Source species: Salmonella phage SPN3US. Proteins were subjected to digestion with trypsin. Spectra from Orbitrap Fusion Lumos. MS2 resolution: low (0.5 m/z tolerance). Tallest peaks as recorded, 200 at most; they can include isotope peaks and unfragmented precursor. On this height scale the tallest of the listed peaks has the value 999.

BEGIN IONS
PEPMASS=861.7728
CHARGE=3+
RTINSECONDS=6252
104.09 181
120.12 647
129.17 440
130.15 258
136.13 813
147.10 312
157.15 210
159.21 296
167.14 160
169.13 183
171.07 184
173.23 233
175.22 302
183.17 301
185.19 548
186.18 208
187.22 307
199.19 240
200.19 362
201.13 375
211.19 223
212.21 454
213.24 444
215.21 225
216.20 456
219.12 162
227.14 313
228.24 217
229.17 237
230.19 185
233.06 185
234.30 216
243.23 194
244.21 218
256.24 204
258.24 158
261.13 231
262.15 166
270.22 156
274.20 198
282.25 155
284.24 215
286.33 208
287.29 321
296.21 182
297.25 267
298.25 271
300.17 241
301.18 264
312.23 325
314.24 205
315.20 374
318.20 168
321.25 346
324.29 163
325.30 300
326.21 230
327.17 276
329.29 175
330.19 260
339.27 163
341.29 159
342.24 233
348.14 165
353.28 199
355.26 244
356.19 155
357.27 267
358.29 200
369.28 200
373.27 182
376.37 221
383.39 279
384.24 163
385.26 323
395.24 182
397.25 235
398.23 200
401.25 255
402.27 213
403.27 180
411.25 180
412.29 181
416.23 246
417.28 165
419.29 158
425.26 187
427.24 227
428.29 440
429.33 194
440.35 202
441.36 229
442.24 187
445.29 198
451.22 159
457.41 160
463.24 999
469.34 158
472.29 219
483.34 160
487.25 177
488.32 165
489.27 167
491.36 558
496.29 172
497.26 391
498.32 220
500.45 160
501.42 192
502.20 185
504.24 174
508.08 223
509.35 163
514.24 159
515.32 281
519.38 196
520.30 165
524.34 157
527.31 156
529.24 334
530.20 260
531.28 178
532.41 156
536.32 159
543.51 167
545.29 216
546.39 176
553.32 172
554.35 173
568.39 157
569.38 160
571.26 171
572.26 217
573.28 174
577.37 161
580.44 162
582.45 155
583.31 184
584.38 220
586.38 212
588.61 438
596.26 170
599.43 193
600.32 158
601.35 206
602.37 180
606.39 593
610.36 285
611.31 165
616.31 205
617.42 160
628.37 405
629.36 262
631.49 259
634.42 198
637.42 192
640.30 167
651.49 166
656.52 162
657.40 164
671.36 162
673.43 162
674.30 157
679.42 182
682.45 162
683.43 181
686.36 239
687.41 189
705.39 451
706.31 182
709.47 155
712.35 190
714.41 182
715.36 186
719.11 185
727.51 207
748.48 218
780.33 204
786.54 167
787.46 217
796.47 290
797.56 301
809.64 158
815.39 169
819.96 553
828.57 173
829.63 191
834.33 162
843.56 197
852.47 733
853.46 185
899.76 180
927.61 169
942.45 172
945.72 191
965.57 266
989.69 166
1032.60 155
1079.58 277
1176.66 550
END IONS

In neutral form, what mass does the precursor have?
First m/z − 1.00728, then × 3: 2582.297 Da.

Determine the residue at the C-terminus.
It is lysine (K).

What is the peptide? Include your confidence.
1) TGGVLSLVSMPSYDPNLFVDGISSK (99%)

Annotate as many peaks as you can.
immonium M at 104.09, immonium F at 120.12, y(1)-H2O at 129.17, immonium Y at 136.13, y(1) at 147.10, b(2) at 159.21, b(3) at 216.20, b(4) at 315.20, y(3) at 321.25, b(5) at 428.29, y(5) at 491.36, b(6)-H2O at 497.26, b(6) at 515.32, y(6) at 606.39, b(7)-H2O at 610.36, b(7) at 628.37, y(7) at 705.39, y(7)+i at 706.31, b(8)-H2O at 709.47, b(8) at 727.51, b(9)-H2O at 796.47, y(15)^2 at 819.96, y(8) at 852.47, y(8)+i at 853.46, y(9) at 965.57, b(19)^2 at 989.69, y(10) at 1079.58, y(11) at 1176.66